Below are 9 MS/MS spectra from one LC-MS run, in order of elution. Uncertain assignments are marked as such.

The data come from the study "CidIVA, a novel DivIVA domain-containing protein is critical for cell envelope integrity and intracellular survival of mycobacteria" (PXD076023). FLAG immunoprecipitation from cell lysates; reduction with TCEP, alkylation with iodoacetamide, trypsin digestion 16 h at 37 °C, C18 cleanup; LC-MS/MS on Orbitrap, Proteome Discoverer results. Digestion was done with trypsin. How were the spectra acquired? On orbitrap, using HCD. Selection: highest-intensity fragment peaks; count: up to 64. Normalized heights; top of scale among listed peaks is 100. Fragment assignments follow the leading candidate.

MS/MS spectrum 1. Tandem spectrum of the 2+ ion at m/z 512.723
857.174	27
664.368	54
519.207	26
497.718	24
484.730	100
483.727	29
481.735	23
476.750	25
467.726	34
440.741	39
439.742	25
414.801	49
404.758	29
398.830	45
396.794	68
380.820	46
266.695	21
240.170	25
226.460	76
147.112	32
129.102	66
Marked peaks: no assignments
Proposed peptides: unassigned

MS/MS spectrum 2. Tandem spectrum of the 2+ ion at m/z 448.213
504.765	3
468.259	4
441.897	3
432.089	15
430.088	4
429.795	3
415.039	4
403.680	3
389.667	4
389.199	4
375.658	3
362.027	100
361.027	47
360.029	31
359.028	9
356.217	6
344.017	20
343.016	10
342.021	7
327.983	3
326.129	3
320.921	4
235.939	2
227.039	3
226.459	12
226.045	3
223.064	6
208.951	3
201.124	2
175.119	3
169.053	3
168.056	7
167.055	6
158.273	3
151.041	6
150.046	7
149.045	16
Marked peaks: no assignments
Proposed peptides: not identified

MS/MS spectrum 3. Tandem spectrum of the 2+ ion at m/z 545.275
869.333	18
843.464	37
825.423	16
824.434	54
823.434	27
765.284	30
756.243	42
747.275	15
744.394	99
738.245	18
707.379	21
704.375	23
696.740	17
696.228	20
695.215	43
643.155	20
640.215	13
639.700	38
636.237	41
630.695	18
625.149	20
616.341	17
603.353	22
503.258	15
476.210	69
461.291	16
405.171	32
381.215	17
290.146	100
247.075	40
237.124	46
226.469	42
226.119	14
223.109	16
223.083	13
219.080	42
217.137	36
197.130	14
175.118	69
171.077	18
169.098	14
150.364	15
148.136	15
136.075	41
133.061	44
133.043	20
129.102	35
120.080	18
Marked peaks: 175.118: y1; 503.258: y4; 616.341: y5; 744.394: y7; 843.464: y8; 247.075: b2; 219.080: a2
Proposed peptides:
1) DMVGALEQAR | 75%
2) anything else | 25%

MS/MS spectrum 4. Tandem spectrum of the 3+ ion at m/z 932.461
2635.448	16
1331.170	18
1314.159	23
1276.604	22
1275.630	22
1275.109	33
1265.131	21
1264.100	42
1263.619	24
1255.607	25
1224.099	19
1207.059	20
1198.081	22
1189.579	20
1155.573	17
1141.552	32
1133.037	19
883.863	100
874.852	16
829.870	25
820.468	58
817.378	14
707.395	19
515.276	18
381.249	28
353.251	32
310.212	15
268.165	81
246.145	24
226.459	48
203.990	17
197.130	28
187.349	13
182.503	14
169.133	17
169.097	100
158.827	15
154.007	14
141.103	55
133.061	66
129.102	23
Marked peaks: no assignments
Proposed peptides: no peptide assigned

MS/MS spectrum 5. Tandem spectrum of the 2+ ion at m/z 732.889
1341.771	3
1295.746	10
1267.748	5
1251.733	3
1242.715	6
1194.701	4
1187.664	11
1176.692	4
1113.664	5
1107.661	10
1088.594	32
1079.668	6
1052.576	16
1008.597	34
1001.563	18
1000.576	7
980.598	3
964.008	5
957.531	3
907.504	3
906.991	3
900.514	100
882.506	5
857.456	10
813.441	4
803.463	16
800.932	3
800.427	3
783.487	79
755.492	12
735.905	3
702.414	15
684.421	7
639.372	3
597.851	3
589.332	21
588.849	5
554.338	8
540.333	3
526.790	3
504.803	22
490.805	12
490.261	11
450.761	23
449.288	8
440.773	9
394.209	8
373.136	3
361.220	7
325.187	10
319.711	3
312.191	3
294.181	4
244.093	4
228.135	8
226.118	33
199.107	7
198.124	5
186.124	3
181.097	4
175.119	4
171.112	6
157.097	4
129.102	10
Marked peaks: 175.119: y1; 361.220: y3; 490.261: y4; 1088.594: y9; 1187.664: y10
Proposed peptides:
1) GGYVELLDKEVSR | 55%
2) anything else | 45%

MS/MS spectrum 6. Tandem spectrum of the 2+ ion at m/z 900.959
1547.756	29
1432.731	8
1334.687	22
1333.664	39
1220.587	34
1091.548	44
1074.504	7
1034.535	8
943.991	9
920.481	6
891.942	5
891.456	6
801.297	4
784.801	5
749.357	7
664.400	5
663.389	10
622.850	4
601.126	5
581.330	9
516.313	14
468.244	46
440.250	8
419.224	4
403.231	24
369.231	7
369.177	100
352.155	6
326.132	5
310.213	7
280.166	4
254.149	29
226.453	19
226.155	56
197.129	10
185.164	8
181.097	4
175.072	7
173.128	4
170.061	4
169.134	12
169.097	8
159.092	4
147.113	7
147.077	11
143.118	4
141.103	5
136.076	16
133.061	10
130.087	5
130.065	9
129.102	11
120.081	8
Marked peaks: 147.113: y1; 403.231: y3; 516.313: y4; 1091.548: y9; 1220.587: y10; 1333.664: y11; 468.244: b4; 581.330: b5; 129.102: y1-H2O; 130.087: y1-NH3; 891.942: precursor-H2O^2
Proposed peptides:
1) KHAMLEM[Oxidation]NARSLQQK | 25%
2) anything else | 75%

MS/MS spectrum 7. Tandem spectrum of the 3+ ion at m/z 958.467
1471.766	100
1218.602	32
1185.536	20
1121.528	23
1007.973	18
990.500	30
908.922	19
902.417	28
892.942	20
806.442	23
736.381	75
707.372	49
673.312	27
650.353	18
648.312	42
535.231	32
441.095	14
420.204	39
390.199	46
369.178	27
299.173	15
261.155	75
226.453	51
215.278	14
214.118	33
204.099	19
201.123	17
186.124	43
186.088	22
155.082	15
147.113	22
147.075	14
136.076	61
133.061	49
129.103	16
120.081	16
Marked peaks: no assignments
Proposed peptides: unknown

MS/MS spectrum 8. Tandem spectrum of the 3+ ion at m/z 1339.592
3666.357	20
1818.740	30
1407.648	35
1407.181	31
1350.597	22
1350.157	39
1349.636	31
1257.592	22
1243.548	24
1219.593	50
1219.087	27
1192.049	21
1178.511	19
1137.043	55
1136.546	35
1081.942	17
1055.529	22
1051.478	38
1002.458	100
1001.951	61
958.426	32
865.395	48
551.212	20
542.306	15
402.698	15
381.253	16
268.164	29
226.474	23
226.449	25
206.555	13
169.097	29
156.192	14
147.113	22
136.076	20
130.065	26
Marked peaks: no assignments
Proposed peptides: no confident match

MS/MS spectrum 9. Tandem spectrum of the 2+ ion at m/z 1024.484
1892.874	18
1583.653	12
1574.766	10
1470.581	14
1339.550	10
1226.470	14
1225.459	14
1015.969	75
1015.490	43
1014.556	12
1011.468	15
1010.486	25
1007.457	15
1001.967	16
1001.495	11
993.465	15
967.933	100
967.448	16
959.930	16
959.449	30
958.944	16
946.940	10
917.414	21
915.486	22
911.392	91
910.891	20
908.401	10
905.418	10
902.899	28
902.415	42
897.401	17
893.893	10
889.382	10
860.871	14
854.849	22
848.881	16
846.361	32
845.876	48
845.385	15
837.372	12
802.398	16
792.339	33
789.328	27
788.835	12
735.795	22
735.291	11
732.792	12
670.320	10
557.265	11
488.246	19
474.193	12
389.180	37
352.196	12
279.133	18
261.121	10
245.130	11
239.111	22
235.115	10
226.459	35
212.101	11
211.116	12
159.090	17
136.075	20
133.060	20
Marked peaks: no assignments
Proposed peptides: none found